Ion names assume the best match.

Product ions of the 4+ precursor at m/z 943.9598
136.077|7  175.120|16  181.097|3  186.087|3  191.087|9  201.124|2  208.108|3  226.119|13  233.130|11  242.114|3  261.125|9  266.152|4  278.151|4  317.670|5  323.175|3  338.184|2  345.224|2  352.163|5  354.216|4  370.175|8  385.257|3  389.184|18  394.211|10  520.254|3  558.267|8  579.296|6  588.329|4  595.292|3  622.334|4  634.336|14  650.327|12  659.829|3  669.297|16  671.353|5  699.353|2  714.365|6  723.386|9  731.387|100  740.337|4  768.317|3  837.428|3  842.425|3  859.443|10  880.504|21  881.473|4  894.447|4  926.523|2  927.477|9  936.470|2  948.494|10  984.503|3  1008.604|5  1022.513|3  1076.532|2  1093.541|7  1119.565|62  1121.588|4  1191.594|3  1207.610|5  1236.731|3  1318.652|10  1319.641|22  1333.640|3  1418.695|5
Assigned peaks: 175.120 -> y_1 | 338.184 -> y_2 | 634.336 -> y_5 | 317.670 -> y_5^2 | 731.387 -> y_6 | 859.443 -> y_7 | 1022.513 -> y_8 | 1119.565 -> y_9 | 1418.695 -> y_13 | 226.119 -> b_2 | 389.184 -> b_3 | 520.254 -> y_4-17 | 714.365 -> y_6-17 | 842.425 -> y_7-17 | 208.108 -> b_2-18 | 1093.541 -> b_10-18 | 1191.594 -> b_11-17 | 1318.652 -> b_12-18 | 1319.641 -> b_12-17 | 659.829 -> b_12-18^2 | 984.503 -> b_19-18^2 | 186.087 -> internal QG | 233.130 -> internal PY-28 | 242.114 -> internal PGS | 261.125 -> internal PY | 266.152 -> internal PPA | 323.175 -> internal PQP | 354.216 -> internal PQK | 370.175 -> internal PGSQ | 394.211 -> internal QPPA | 136.077 -> imm(Y)
Assignment: QPYPQKPGSQPQPPAQGQAPGSQGGGQPYQPPQAYR
Estimated confidence: fairly confident
Other candidates: none
Mods: none
Precursor error: -1.1 ppm
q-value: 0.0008
Organism: Streptomyces rimosus
Stretches of unproven order: Q1-P2, P4-Q23, G24-Q27, P32-A34

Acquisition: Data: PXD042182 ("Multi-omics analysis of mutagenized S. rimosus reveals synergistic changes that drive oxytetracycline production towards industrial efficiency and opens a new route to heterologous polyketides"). Species of origin: Streptomyces rimosus subsp. rimosus. Multi-omics comparison of wild-type Streptomyces rimosus with a classical-mutagenesis oxytetracycline hyperproducer, and a derivative in which the oxytetracycline cluster was deleted, grown in mannitol minimal medium. Label-free proteomes were taken during the oxytetracycline production phase (24 h) in biological triplicates. The runs here are MaxQuant peak-list partitions that each contain spectra from all samples. Experimental condition: material: cells. The enzyme used for digestion was trypsin. Note that the instrument was Q Exactive HF. Fragment m/z values are singly charged equivalents where a charge could be assigned, and as recorded otherwise.